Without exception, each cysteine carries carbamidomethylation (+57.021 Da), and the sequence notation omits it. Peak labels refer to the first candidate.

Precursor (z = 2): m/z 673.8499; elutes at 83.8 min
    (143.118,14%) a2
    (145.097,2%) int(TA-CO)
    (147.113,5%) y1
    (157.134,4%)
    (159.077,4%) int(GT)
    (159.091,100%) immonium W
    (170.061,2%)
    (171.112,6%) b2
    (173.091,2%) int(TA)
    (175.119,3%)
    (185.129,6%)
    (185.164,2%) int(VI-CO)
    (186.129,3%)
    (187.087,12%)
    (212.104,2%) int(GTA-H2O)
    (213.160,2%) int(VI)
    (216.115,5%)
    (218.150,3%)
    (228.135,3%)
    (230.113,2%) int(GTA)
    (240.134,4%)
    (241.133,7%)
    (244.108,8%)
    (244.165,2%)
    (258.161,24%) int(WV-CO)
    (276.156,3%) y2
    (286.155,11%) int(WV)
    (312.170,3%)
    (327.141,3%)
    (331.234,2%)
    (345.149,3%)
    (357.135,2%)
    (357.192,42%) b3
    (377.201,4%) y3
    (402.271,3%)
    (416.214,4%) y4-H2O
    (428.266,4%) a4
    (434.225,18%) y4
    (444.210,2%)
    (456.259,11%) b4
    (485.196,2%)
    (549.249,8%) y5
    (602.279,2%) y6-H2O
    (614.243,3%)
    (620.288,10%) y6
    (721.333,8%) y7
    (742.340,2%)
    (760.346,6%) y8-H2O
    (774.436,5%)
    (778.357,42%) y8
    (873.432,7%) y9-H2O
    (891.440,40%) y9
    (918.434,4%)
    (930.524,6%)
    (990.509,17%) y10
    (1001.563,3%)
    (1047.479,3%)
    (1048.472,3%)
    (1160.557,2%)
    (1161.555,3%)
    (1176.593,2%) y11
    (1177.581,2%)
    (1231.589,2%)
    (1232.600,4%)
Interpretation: GIWVIGTADGTEK
Estimated probability: 99%
Mods: none
Molecular formula: C60H95N15O20
Monoisotopic mass: 1345.6878 Da
From protein: 23S rRNA (guanosine-2'-O-)-methyltransferase RlmB (rlmB, Q1LLK6)
Protein positions: 169-181
Taxon: Cupriavidus metallidurans
Measured neutral mass: 1345.685 Da
Further peaks fit a co-eluting peptide: GWTAGVDASVALAK, charge 2, m/z 673.36; its peaks: y2 218.150, b2 244.108, y3 331.234, y4 402.271, y8 774.436, y10 930.524, y11 1001.563

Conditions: The sample is from Cupriavidus metallidurans CH34. Sample conditions: medium: Tris-buffered mineral salt medium with sodium gluconate. For digestion, trypsin was used. Measured on Orbitrap Exploris 480 (HCD).